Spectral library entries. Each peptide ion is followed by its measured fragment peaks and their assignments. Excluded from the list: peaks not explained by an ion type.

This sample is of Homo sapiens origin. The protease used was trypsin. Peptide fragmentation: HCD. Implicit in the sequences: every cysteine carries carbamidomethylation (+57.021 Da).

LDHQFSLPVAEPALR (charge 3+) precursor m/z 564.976
-----
> 110.072; 47 immonium H
> 120.081; 119 immonium F
> 169.097; 78 internal PA
> 169.134; 417 internal PV-28
> 175.119; 229 y1
> 197.129; 191 internal PV
> 228.650; 108 y4^2
> 268.165; 71 internal PVA
> 282.182; 57 internal PAL
> 288.203; 72 y2
> 348.163; 51 b3-18
> 359.239; 82 y3
> 366.176; 81 b3
> 381.153; 68 internal DHQ
> 426.750; 65 y8^2
> 439.267; 116 y4-17
> 456.294; 813 y4
> 494.236; 53 b4
> 585.335; 148 y5
> 656.374; 999 y6
> 710.327; 181 b6-18
> 728.338; 101 b6
> 755.447; 206 y7
> 823.411; 119 b7-18
> 841.423; 182 b7
> 852.496; 382 y8
-----
Chance of being right: 99%